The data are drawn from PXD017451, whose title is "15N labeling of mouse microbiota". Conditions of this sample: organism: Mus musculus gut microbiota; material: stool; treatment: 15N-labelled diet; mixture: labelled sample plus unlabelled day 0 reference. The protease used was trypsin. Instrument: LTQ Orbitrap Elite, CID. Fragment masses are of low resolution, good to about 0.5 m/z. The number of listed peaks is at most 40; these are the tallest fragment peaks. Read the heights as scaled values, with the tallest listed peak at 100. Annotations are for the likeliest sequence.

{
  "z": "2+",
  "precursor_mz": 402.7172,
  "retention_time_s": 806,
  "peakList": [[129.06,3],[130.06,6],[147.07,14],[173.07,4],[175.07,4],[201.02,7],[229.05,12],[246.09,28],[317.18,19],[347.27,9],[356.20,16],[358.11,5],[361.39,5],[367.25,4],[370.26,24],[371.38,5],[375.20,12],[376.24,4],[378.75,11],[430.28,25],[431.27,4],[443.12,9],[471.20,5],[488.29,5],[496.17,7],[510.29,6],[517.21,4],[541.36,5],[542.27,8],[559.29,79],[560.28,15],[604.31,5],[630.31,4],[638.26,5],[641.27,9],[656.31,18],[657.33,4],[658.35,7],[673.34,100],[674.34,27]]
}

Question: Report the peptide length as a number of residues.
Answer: The peptide is 7 residues long.

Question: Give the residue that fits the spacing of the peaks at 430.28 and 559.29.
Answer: Taking the difference yields 129.01, in agreement with glutamate (E), residue mass 129.04.

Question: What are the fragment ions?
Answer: y1 = 147.07, y3 = 317.18, y4 = 430.28, y5 = 559.29, y6 = 673.34, b3 = 375.20, b4 = 488.29, b6 = 658.35, y1-H2O = 129.06, y1-NH3 = 130.06, y6-NH3 = 656.31, b2-NH3 = 229.05, b3-NH3 = 358.11, b4-NH3 = 471.20, b6-NH3 = 641.27, a6 = 630.31, b2 or y2 = 246.09, y5-NH3 or b5-NH3 = 542.27, b3 iso1 = 376.24, y4 iso1 = 431.27, y5 iso1 = 560.28, y6-NH3 iso1 = 657.33, y6 iso1 = 674.34

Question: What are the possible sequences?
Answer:
#1 MNELAVK (99%)

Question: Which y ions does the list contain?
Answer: y1, y3, y4, y5 and y6.